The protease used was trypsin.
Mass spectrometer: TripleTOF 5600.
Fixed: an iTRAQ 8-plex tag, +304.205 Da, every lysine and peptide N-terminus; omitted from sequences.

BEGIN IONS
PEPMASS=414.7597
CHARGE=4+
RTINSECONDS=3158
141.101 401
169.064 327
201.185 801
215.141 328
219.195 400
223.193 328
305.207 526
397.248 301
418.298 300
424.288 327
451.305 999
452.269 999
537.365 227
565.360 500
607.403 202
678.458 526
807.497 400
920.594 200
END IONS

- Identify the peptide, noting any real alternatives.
  1. FLLELEGVK, probability 0.99

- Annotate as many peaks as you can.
  451.31 y1 | 607.40 y3 | 452.27 b1 | 565.36 b2 | 678.46 b3 | 807.50 b4 | 920.59 b5 | 424.29 a1 | 537.37 a2 | 305.21 cleaved tag

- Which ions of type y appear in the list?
  y1 and y3.

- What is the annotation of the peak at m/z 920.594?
  m/z 920.594 is assigned as b5, that is, the first 5 residues (FLLEL), charge 1+.

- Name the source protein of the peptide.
  Methylated-DNA--protein-cysteine methyltransferase (TEU_01720, A0A097QRQ3), residues 162 to 170.